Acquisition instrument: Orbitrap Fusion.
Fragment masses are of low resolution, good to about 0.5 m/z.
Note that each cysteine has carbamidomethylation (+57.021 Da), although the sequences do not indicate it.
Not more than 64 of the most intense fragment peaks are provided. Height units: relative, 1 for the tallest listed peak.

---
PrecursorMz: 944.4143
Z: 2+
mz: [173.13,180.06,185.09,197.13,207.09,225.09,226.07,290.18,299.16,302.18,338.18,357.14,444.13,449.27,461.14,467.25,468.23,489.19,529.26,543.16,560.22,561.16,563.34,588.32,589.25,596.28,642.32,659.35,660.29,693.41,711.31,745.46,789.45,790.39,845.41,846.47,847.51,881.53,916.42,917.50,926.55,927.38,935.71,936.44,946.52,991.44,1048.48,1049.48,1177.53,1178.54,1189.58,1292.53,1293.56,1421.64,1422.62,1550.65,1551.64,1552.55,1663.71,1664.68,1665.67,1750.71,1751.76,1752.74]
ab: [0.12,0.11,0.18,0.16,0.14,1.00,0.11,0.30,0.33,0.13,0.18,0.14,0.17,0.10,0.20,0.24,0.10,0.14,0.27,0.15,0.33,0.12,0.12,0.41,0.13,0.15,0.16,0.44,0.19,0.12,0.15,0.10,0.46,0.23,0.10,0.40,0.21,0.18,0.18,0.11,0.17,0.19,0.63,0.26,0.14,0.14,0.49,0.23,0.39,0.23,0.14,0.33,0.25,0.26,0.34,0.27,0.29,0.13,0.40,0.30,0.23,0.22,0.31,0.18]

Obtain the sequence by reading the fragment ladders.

Precursor m/z = 944.4143, charge = 2+, neutral mass = 1886.814 Da.

y fragments, read from the C-terminus, starting with one water and one proton (19.018):
y(n) 185.09: +166.07 = a gap (residues unknown)
y(n) 299.16: +114.07 = N
y(n) 529.26: +230.10 = maybe D + D, or E + T, or M + V; order not shown
y(n) 642.32: +113.06 = L/I
y(n) 789.45: +147.13 = F
y(n) 991.44: +201.99 = maybe A + M, or D + S, or T + T; order not shown
y(n) 1048.48: +57.04 = G
y(n) 1177.53: +129.05 = E
y(n) 1292.53: +115.00 = D
y(n) 1421.64: +129.11 = E
y(n) 1550.65: +129.01 = E
y(n) 1663.71: +113.06 = L/I
y(n) 1750.71: +87.00 = S
Difference between MH+ and the last y ion: 137.11 = H

b-ion ladder, read starting at the N-terminus, from a single proton (1.007):
b2 225.09: +224.08 = maybe H + S; order not shown
b3 338.18: +113.09 = L/I
b4 467.25: +129.07 = E
b5 596.28: +129.03 = E
b6 711.31: +115.03 = D

That gives HSLEEDEG<gap 201.99>FL<gap 230.10>N<gap 166.07>; these steps do not settle the rest. Read L as L or I.

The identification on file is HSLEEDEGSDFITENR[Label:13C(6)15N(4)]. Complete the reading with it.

SD weighs 202.059, for the gap of 201.99.
TE weighs 230.090, for the gap of 230.10.
R[Label:13C(6)15N(4)] weighs 166.109, for the gap of 166.07.
Total: 1886.816 Da calculated, 1886.814 Da from the precursor.

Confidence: 99%
Marked peaks: 185.09 [y1], 299.16 [y2], 529.26 [y4], 642.32 [y5], 789.45 [y6], 991.44 [y8], 1048.48 [y9], 1177.53 [y10], 1292.53 [y11], 1421.64 [y12], 1550.65 [y13], 1663.71 [y14], 1750.71 [y15], 225.09 [b2], 338.18 [b3], 467.25 [b4], 596.28 [b5], 711.31 [b6], 207.09 [b2-H2O], 693.41 [b6-H2O], 197.13 [a2], 449.27 [b4-H2O or b8++], 935.71 [parent-H2O++], 468.23 [b4 isotope], 790.39 [y6 isotope], 1049.48 [y9 isotope], 1178.54 [y10 isotope], 1293.56 [y11 isotope], 1551.64 [y13 isotope], 1664.68 [y14 isotope]